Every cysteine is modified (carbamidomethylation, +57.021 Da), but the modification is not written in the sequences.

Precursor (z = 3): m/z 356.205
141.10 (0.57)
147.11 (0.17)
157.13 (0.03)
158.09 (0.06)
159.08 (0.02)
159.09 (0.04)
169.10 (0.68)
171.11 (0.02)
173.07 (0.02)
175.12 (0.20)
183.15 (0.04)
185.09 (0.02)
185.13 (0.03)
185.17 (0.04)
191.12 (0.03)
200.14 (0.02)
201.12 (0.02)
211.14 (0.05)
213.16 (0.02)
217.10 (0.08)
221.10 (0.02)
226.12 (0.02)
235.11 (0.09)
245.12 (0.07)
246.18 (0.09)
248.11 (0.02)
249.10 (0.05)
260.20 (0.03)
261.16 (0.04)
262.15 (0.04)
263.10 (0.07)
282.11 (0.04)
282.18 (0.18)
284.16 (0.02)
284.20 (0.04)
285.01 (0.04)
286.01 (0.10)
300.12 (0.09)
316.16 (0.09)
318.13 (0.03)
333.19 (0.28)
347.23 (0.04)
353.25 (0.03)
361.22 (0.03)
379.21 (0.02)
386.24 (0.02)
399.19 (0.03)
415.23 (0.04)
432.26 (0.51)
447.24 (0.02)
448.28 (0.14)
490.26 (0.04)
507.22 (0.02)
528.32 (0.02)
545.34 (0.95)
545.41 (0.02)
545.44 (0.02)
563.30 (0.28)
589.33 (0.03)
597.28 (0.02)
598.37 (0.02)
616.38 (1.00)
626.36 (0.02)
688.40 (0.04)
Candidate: IQHVVESVR (highly likely, 90%)
Elemental formula: C46H79N15O14
Monoisotopic mass: 1065.5931 Da
Taxon: Rattus norvegicus
Order taken from the database: I1-H3, S7-V8
Peak identities: 158.09 [y1-17]; 175.12 [y1]; 361.22 [y3]; 379.21 [b3]; 490.26 [y4]; 589.33 [y5]; 688.40 [y6]

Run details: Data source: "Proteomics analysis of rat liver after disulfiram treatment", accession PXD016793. The sample is from Rattus norvegicus. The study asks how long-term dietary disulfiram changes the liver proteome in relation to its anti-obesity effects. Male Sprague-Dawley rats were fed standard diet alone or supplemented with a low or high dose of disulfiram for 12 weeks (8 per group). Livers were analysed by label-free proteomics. Recorded for this sample: strain: Sprague-Dawley; material: liver; treatment: none (standard diet alone); dose: 0 mg/kg body weight; medium: standard diet; time: 12 weeks. The peptides come from proteins digested with trypsin. Peptides were fragmented with HCD and the spectra were recorded on Q Exactive.